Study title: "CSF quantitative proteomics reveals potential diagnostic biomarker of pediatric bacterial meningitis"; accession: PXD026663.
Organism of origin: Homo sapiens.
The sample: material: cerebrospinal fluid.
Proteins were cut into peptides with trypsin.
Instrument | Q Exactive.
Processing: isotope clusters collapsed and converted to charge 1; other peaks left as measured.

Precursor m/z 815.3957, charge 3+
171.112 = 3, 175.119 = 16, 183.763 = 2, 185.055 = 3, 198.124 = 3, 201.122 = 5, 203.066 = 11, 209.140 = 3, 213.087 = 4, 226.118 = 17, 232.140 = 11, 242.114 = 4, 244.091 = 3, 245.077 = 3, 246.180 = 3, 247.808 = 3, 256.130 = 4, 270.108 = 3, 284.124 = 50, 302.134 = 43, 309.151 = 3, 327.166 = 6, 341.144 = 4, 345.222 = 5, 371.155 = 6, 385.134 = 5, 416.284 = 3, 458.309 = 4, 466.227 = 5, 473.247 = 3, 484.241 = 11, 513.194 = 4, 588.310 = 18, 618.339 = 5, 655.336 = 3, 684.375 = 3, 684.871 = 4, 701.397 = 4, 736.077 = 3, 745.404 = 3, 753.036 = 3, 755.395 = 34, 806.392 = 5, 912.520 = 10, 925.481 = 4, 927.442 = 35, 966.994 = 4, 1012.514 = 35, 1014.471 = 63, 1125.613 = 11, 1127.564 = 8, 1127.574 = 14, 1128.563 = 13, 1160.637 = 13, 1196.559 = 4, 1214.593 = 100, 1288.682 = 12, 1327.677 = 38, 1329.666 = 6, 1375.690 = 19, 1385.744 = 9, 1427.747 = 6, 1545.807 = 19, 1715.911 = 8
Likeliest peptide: [+57.0215]-DPDQTDGLGLSYLSSHIANVER (prob. 55%) or DPD[+57.0215]QTDGLGLSYLSSHIANVER (prob. 10%) or D[+57.0215]PDQTDGLGLSYLSSHIANVER (prob. 10%)
Positional isomers that this scan does not fully resolve.
Neutral mass: 2443.165 Da
Explained peaks (best match):
175.119,y1
242.114,a2
270.108,b2
341.144,internal PDQ
385.134,b3
513.194,b4
588.310,y5
684.375,y6-NH3
701.397,y6
925.481,y8
1012.514,y9
1125.613,y10
1127.564,y21-H2O++
1288.682,y11
1375.690,y12
1545.807,y14
1715.911,y16